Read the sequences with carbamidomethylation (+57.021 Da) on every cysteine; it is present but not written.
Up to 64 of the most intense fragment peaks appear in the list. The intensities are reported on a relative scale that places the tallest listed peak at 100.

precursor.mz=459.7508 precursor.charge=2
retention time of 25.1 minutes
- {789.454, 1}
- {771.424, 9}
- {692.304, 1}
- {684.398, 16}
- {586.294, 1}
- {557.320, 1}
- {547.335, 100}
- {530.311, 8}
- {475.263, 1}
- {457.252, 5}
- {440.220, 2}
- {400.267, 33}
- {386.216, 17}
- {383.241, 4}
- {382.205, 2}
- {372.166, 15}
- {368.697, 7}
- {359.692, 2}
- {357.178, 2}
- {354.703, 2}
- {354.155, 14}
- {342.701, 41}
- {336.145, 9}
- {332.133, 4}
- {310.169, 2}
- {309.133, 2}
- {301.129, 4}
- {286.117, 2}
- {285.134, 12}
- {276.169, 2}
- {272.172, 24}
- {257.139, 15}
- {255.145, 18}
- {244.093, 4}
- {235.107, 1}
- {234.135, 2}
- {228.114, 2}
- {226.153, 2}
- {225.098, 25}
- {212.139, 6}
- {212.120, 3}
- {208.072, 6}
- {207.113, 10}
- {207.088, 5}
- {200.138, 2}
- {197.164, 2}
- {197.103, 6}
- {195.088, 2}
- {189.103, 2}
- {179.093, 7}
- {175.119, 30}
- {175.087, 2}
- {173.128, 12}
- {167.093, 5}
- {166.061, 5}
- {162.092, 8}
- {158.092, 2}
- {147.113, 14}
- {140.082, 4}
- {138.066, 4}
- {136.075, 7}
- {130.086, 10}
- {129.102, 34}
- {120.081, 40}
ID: FSHFKPR - almost certain
Calculated mass: 917.4872 Da | Mass error: -0.1 ppm | Bonds covered: 6 of 6 | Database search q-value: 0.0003 | Protein match: Flagellar synthesis regulator FleN, putative (TDE_1397, Q73MV9) | Organism: Treponema denticola | Residues the ladder does not order: none
Ion assignments:
120.081 → immonium F
158.092 → y_1-NH3
175.119 → y_1
197.103 → internal SH-CO
207.088 → internal SH-H2O
207.113 → a_2
225.098 → internal SH
226.153 → internal KP
235.107 → b_2
255.145 → y_2-NH3
257.139 → internal HF-CO
272.172 → y_2
276.169 → internal FK
285.134 → internal HF
342.701 → y_5²⁺
354.155 → b_3-H2O
372.166 → b_3
383.241 → y_3-NH3
386.216 → y_6²⁺
400.267 → y_3
530.311 → y_4-NH3
547.335 → y_4
684.398 → y_5
771.424 → y_6

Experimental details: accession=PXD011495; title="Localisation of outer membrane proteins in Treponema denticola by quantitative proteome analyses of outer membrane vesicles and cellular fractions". Organism: Treponema denticola ATCC 35405. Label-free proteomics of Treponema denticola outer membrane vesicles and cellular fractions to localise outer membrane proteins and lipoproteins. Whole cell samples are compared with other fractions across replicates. Proteins were proteolysed with trypsin. Instrument for these spectra: Q Exactive.